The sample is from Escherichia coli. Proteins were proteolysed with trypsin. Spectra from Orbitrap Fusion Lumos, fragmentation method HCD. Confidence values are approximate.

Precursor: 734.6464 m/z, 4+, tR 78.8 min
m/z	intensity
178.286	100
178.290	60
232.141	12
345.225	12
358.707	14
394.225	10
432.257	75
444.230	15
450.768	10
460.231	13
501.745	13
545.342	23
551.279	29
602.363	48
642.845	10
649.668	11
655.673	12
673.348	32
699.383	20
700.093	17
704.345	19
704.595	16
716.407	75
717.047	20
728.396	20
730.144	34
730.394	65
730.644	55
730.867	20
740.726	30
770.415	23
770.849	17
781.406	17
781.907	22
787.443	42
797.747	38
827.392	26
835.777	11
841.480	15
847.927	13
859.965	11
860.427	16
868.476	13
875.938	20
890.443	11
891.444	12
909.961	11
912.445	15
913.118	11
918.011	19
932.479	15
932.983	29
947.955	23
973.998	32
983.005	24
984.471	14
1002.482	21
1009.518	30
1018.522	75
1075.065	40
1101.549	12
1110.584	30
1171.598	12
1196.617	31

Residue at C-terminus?
Arginine [R].

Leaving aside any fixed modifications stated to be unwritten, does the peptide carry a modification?
No, none.

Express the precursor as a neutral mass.
The m/z less the proton mass (1.00728), all multiplied by 4, is 2934.556 Da.

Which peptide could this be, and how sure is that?
* WRPQTFADVVGQEHVLTALANGLSLGR: 99%

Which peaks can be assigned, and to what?
232.14: y2; 345.23: y3; 358.71: y7 2+; 394.23: y8 2+; 432.26: y4; 444.23: b7 2+; 450.77: y9 2+; 501.75: b8 2+; 545.34: y5; 551.28: b9 2+; 602.36: y6; 655.67: b17 3+; 699.38: y7-NH3; 716.41: y7; 717.05: b19 3+; 730.14: precursor-H2O 4+; 730.39: precursor-NH3 4+; 730.64: precursor-NH3 4+ isotope; 740.73: b20 3+; 770.42: y8-NH3; 787.44: y8; 797.75: b22 3+; 859.97: y17-NH3 2+; 868.48: y17 2+; 875.94: b15 2+; 918.01: y18 2+; 932.48: b16 2+; 932.98: b16 2+ isotope; 974.00: b17-H2O 2+; 983.01: b17 2+; 984.47: b8-H2O; 1002.48: b8; 1009.52: b18-H2O 2+; 1018.52: b18 2+; 1075.07: b19 2+; 1101.55: b9; 1110.58: b20 2+

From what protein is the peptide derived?
DNA polymerase III subunit tau (dnaX, P06710), residues 10 to 36.

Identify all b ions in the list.
b7, b8, b9, b15, b16, b17, b18, b19, b20 and b22.